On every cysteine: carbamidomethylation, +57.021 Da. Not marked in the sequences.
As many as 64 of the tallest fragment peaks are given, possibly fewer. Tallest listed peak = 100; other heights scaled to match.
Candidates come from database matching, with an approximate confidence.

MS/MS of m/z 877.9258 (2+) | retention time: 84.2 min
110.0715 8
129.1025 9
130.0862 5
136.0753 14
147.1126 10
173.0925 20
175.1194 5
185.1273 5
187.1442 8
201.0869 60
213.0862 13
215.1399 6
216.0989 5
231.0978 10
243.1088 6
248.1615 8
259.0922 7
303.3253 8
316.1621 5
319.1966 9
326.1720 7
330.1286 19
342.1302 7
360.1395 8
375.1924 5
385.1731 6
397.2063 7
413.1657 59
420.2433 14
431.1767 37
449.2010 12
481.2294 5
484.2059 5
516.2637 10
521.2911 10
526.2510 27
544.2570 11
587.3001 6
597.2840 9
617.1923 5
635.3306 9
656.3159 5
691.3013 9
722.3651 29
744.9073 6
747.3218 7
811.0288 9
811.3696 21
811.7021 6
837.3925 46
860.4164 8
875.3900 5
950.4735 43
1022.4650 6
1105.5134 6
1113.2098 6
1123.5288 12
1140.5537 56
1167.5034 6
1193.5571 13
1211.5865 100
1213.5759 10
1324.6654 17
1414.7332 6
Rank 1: AEETIAW[Trp->Kynurenin]LDSNTTATK
Match confidence: high, 90%
Mass error: +0.0 ppm
Share of listed intensity explained: 75%
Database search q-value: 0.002
Assigned peaks:
129.10 y1-H2O
130.09 y1-NH3
147.11 y1
173.09 a2
185.13 int(IA)
187.14 int(TI-CO)
201.09 b2
213.09 int(ET-H2O)
215.14 int(TI)
216.10 int(NT)
231.10 int(ET)
248.16 y2
259.09 int(EE)
319.20 y3
330.13 b3
342.13 int(EET-H2O)
360.14 int(EET)
413.17 b4-H2O
420.24 y4
431.18 b4
516.26 a5
521.29 y5
526.25 b5-H2O
544.26 b5
597.28 b6-H2O
635.33 y6
722.37 y7
837.39 y8
950.47 y9
1123.53 y10-NH3
1140.55 y10
1211.59 y11
1324.67 y12

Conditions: The protease used was trypsin. Fragmentation | HCD.